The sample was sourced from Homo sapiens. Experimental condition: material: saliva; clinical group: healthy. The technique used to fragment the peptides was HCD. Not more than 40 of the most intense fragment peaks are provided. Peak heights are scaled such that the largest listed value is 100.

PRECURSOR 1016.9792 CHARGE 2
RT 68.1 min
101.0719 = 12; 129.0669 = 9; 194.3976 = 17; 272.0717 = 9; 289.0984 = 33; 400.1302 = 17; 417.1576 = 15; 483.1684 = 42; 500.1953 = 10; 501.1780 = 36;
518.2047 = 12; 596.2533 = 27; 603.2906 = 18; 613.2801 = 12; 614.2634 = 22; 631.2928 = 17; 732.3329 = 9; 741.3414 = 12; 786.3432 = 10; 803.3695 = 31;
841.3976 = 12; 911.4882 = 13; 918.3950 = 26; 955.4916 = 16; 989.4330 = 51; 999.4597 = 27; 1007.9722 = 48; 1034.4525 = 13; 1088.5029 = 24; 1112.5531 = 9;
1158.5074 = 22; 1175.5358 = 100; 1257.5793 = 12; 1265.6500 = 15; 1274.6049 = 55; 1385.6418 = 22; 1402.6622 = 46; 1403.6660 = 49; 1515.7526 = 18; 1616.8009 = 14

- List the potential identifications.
  QC[+57.0215]QTLQVSVADAEQRGEN
Chance of being right: 0.99
Other possibilities: n/a

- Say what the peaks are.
  y11 at 1175.5358; y12 at 1274.6049; y9 at 989.4330; y13 13C at 1403.6660; precursor-H2O++ at 1007.9722; y13 at 1402.6622; b4-NH3 at 501.1780; b2 at 289.0984; y7 at 803.3695; y8 at 918.3950; y10 at 1088.5029; y13-NH3 at 1385.6418; b5-NH3 at 614.2634; y11-NH3 at 1158.5074; y14 at 1515.7526; y5 at 603.2906; b5 at 631.2928; b3-NH3 at 400.1302; b3 at 417.1576; y15 at 1616.8009; b6-H2O at 741.3414; b7-NH3 at 841.3976; y12-NH3 at 1257.5793; a1 at 101.0719; b4 at 518.2047; b5-H2O at 613.2801; b4-H2O at 500.1953; y7-NH3 at 786.3432; y6 at 732.3329; b2-NH3 at 272.0717